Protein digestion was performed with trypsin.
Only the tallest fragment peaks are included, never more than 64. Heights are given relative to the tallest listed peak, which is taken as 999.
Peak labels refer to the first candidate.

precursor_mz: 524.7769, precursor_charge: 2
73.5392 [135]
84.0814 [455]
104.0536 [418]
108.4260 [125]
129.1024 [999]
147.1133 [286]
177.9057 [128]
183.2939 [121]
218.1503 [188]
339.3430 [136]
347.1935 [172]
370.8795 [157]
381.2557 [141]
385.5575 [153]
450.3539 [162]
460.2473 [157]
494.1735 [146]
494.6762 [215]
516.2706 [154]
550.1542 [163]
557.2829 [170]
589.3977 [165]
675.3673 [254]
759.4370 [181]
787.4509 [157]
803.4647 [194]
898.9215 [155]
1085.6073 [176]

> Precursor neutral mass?
1047.539 Da; that is (m/z − 1.00728) times 2.

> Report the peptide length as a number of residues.
Residues: 9.

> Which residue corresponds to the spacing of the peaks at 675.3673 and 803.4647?
The interval measures 128.0974 and matches lysine (K), residue mass 128.0950.

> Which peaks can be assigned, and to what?
m/z 147.1133: y1 +K
m/z 218.1503: y2 +A
m/z 347.1935: y3 +E
m/z 675.3673: y6 +TVQ
m/z 803.4647: y7 +K
m/z 129.1024: y1-H2O
m/z 84.0814: K-NH3 immonium
m/z 104.0536: M immonium

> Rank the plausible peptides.
MNKTVQEAK 0.99

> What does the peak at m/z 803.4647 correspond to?
The peak at m/z 803.4647 is the ion y7, which here means the last 7 residues (KTVQEAK), charge 1+.

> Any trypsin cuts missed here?
1 left uncut: after K3.

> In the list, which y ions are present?
y1, y2, y3, y6 and y7.

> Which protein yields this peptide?
Triosephosphate isomerase (tpiA, P68823), residues 12 to 20; the same sequence is also encoded elsewhere (other genes: 2).